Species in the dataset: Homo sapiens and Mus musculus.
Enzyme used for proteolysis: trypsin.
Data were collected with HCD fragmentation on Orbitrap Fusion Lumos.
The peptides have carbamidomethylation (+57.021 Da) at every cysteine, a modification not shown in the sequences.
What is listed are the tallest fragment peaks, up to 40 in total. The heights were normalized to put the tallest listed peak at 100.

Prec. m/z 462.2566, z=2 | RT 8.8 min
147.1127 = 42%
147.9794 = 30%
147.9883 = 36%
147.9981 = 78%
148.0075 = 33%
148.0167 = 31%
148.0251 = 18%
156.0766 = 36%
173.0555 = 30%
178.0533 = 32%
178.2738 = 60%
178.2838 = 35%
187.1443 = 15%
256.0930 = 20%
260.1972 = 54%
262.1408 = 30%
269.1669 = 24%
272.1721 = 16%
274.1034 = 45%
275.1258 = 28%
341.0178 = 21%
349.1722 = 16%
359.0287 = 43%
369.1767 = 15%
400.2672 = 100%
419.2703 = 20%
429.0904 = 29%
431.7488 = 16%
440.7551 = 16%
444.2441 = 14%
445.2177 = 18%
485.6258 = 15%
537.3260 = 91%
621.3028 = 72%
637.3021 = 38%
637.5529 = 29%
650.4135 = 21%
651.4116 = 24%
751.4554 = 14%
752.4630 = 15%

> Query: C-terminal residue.
Lysine (K).

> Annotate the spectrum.
y1 = 147.1127; b1 = 173.0555; b2-H2O = 256.0930; y4²⁺ = 269.1669; b2 = 274.1034; b3-H2O = 369.1767; y3 = 400.2672; y4 = 537.3260; b5 = 621.3028; y5 = 650.4135; y6 = 751.4554

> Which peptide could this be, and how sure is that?
[Carbamyl]-ETIHPRK 85%